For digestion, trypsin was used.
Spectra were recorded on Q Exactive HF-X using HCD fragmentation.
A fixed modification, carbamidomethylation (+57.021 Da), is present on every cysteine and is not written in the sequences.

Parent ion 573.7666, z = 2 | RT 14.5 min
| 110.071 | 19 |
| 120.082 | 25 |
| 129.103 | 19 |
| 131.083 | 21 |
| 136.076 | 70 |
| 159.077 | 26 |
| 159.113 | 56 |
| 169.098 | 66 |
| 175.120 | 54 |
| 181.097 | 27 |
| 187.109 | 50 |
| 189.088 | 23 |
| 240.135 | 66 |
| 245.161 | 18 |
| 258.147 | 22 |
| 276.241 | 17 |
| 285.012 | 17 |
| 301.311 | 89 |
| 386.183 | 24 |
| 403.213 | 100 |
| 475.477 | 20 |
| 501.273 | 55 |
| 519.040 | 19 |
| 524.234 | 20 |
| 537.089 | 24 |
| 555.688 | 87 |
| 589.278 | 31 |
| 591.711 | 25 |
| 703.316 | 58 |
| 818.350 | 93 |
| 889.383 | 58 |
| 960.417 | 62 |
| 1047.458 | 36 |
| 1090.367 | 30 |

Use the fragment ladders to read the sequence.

For precursor m/z 573.7666 and charge 2+: neutral mass 1145.519 Da.

y series read C-terminus first; origin at water plus a proton (19.018):
y1 175.120: +156.102 = R
y3 403.213: +228.093 = tentatively D + L/I, or E + V, or M + P, or N + N, order unknown
y ion 589.278: +186.065 = tentatively W, or A + D, or E + G, order unknown
y ion 703.316: +114.038 = N
y ion 818.350: +115.034 = D
y ion 889.383: +71.033 = A
y ion 960.417: +71.034 = A
y ion 1047.458: +87.041 = S
From the last y ion up to MH+: 99.07 = V

b ladder, read from the N-terminal end, beginning with a proton (1.007):
b2 187.109: +186.102 = tentatively S + V, order unknown
b3 258.147: +71.038 = A

Sequence with mass gaps: VSAADN{186.065}{228.093}R.

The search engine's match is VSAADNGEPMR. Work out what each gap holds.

The gap of 186.065 is GE, calculated 186.064.
The gap of 228.093 is PM, calculated 228.093.
Whole peptide: calculated 1145.514 Da, measured 1145.519.

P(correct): 99%
Ions assigned: {"131.08": "internal SA-CO", "159.08": "internal SA", "159.11": "a2", "169.10": "b2-H2O", "175.12": "y1", "187.11": "b2", "240.14": "b3-H2O", "258.15": "b3", "386.18": "y3-NH3", "403.21": "y3", "524.23": "y10^2", "589.28": "y5", "703.32": "y6", "818.35": "y7", "889.38": "y8", "960.42": "y9", "1047.46": "y10"}